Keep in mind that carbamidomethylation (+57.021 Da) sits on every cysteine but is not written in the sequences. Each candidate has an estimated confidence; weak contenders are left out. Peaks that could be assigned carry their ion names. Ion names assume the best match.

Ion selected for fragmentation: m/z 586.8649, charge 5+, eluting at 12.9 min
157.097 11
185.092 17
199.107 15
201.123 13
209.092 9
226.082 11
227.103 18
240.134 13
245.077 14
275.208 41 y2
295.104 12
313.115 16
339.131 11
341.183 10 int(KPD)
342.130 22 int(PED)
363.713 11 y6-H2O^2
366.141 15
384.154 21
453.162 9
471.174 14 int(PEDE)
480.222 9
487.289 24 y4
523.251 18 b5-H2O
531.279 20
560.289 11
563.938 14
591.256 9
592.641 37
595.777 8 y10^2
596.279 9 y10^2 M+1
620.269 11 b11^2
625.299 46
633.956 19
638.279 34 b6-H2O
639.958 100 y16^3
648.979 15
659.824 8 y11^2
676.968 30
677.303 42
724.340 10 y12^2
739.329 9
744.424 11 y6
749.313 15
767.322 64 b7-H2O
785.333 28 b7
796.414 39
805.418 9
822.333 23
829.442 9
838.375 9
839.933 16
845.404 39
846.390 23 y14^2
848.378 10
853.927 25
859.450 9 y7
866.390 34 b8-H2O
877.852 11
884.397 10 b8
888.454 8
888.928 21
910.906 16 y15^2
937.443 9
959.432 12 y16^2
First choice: EGKPEDEVEPEDEEKSDEDEKPDKK 99%
Chemical formula: C120H188N30O55 | Neutral mass: 2929.288 Da | Residues whose order the peaks leave open: E1-E7, D12-E13, S16-E18, E20-K21, P22-D23

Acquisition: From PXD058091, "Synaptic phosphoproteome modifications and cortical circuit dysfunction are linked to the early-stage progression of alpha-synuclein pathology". The sample was prepared from Mus musculus. Sample details: strain: C57; material: sensorimotor cortex homogenate; treatment: alpha-synuclein preformed fibrils; time: 3 months post-injection; extract: phosphopeptide enrichment (PolyMAC). The protein sample was treated with trypsin for digestion. Instrument: Orbitrap Fusion Lumos, HCD.